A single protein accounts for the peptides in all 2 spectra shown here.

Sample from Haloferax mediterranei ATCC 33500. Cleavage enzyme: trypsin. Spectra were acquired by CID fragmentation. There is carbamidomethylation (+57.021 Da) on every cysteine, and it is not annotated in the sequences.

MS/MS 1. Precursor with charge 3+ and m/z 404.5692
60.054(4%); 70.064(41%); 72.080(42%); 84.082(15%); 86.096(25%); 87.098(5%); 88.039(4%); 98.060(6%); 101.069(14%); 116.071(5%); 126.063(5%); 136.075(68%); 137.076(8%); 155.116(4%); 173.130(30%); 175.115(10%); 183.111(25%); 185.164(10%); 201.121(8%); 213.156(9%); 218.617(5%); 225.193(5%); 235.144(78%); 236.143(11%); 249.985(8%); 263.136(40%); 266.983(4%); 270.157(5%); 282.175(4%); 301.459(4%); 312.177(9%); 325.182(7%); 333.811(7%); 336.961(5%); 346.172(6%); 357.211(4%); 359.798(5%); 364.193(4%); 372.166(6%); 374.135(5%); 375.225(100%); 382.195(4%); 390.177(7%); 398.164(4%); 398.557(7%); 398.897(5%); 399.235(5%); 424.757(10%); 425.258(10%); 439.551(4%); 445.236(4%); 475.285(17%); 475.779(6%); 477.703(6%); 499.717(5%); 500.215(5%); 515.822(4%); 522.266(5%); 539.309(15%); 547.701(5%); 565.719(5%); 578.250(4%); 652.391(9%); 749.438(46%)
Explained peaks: 375.225 [y6++]; 235.144 [a2+]; 136.075 [Y immonium]; 749.438 [y6+]; 72.080 [V immonium]; 70.064 [P immonium]; 263.136 [b2+]; 173.130 [internal VT-CO]; 86.096 [L/I immonium]; 183.111 [internal VT-H2O]; 475.285 [y8++]; 539.309 [y4+]; 425.258 [y3+]; 424.757 [y7++]; 652.391 [y5+]; 312.177 [y2+]; 201.121 [internal VT]; 137.076 [Y immonium iso1]; 398.557 [precursor-H2O+++]; 346.172 [b3-H2O+]; 270.157 [y4++]; 87.098 [L/I immonium iso1]; 398.897 [precursor-NH3+++]; 364.193 [b3+]; 445.236 [b4-H2O+]
Call: YVTVPLNIHR [99%]

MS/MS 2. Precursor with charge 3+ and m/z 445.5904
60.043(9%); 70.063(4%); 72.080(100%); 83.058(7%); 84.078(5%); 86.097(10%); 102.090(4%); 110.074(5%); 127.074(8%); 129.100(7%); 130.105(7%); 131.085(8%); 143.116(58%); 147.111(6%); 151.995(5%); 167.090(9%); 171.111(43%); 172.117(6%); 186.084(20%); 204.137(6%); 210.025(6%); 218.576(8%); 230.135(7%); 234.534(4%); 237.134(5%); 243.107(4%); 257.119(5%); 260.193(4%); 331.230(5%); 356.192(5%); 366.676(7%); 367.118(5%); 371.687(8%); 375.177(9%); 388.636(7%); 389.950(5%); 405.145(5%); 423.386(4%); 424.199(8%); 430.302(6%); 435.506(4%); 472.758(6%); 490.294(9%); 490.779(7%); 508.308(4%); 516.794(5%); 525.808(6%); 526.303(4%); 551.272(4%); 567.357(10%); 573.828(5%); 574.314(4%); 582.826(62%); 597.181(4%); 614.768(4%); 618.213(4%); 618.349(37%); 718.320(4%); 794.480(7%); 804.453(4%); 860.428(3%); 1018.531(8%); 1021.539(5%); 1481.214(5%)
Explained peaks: 72.080 [V immonium]; 582.826 [y12++]; 143.116 [a2+]; 171.111 [b2+]; 618.349 [y13++]; 567.357 [y5+]; 86.097 [L/I immonium]; 490.294 [y9++]; 794.480 [y7+]; 147.111 [y1+]; 430.302 [y4+]; 525.808 [y10++]; 356.192 [b5+]; 110.074 [H immonium]; 243.107 [internal QN]; 260.193 [y2+]; 574.314 [y12-NH3++]
Call: VAGGAGQNLHAVIK [99%]

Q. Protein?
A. Carbohydrate ABC transporter substrate-binding protein (HFX_2896, I3R8K6).

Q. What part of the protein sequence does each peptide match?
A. VAGGAGQNLHAVIK (103-116), YVTVPLNIHR (176-185).

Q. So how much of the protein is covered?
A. 5% of the sequence (24 out of 454 residues).